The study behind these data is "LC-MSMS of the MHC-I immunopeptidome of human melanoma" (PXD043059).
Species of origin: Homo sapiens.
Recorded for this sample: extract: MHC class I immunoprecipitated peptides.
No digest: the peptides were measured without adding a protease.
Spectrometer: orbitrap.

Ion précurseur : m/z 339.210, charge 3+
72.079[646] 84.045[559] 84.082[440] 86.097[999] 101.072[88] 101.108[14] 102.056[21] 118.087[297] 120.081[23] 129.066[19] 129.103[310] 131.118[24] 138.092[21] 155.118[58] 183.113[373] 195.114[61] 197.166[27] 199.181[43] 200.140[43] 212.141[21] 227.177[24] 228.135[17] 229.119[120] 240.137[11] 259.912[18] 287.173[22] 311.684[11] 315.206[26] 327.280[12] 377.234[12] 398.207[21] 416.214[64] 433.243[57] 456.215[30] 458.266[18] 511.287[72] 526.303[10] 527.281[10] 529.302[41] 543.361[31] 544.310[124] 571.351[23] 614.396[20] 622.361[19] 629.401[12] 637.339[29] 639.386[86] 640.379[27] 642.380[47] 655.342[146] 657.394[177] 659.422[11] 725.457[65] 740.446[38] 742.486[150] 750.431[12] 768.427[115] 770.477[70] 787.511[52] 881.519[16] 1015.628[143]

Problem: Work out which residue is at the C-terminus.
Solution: V, valine.

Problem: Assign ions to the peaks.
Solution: [(86.097, "immonium L/I"), (72.079, "immonium V"), (84.045, "immonium E-H2O"), (84.082, "immonium K-NH3"), (183.113, "b2-NH3"), (118.087, "y1"), (657.394, "b6"), (742.486, "a7"), (544.310, "b5"), (229.119, "y2-NH3"), (101.072, "immonium Q"), (639.386, "b6-H2O"), (770.477, "b7"), (416.214, "b4"), (199.181, "int IL-CO"), (200.140, "b2"), (227.177, "int IL"), (287.173, "b3"), (102.056, "immonium E"), (398.207, "b4-H2O"), (228.135, "y2-H2O"), (881.519, "b8-NH3"), (101.108, "a1"), (377.234, "b7-NH3^2"), (629.401, "a6"), (527.281, "b5-NH3"), (526.303, "b5-H2O")]

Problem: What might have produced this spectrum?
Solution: KASEKILQV
Certainty: 99%

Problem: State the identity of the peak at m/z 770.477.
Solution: For m/z 770.477, the assignment is b7: the first 7 residues (KASEKIL), charge 1+.

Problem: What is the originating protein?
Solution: Treacle protein (TCOF1, Q13428), residues 292 to 300.

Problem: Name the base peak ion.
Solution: Peak at m/z 86.097, assigned immonium L/I: the immonium ion of leucine or isoleucine.